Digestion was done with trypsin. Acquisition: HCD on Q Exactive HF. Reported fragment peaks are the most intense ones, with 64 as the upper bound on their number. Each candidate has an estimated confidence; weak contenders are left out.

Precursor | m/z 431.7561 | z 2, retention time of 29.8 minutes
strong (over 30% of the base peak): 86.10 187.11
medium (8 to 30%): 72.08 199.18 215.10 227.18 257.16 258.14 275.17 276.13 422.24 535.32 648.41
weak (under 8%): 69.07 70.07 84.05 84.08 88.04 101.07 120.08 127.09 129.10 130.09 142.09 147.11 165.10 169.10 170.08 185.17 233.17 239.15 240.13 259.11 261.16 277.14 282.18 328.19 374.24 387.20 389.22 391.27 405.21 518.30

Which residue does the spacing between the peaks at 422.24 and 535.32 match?
Spacing 113.08 -> leucine or isoleucine (L/I), residue mass 113.08.

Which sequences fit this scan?
DVILFQK
Conf.: 99%
Lower-ranked matches: nothing close

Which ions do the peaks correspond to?
72.08 is imm. V, 84.05 is imm. Q-NH3, 84.08 is imm. K-NH3, 86.10 is imm. L/I, 88.04 is a1, 101.07 is imm. Q, 120.08 is imm. F, 129.10 is y1-H2O, 130.09 is y1-NH3, 147.11 is y1, 187.11 is a2, 199.18 is internal IL-CO, 215.10 is b2, 227.18 is internal IL, 233.17 is internal LF-CO, 257.16 is y2-H2O, 258.14 is y2-NH3, 261.16 is internal LF, 275.17 is y2, 276.13 is internal FQ, 328.19 is b3, 374.24 is y6²⁺, 389.22 is internal LFQ, 405.21 is y3-NH3, 422.24 is y3, 518.30 is y4-NH3, 535.32 is y4, 648.41 is y5